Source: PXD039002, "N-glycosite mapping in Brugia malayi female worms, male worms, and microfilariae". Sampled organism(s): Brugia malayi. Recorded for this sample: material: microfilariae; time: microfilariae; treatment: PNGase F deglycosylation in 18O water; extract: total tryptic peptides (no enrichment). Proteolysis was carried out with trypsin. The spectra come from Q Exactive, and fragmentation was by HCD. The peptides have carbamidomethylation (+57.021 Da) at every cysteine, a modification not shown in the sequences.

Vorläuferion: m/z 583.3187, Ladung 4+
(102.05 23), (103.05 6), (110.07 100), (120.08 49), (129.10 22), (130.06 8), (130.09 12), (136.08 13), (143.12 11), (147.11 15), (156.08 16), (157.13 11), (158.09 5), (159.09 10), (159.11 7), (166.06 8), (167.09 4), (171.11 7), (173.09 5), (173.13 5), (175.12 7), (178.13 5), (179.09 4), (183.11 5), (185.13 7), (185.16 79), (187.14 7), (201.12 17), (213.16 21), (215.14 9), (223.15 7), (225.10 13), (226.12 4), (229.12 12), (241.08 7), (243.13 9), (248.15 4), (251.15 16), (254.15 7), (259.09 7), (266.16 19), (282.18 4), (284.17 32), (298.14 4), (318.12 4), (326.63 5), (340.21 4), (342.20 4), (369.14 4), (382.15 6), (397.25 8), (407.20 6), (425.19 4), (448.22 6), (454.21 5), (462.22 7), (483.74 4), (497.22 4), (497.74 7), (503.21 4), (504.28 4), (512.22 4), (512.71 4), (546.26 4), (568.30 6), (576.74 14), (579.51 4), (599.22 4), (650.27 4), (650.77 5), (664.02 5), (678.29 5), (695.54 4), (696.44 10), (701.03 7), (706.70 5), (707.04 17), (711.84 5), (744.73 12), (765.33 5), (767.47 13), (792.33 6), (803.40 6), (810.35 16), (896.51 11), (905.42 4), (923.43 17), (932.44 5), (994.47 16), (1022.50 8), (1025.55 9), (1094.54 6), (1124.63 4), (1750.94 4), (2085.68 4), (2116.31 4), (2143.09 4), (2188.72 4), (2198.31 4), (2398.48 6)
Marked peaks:
147.11	y1
284.17	y2
397.25	y3
696.44	y6
767.47	y7
896.51	y8
1025.55	y9
1124.63	y10
706.70	y19+++
213.16	b2
342.20	b3
1022.50	b9
568.30	b10++
129.10	y1-H2O
130.09	y1-NH3
266.16	y2-H2O
340.21	y6-NH3++
504.28	y9-H2O++
185.16	a2
102.05	E immonium
110.07	H immonium
159.09	W immonium
Best match: VIEVSHWGNIAVEEAISVIHK [high, 99%]
Mods: none
Molecular formula: C106H168N28O31
Calculated mass: 2329.2430 Da
Species: Brugia malayi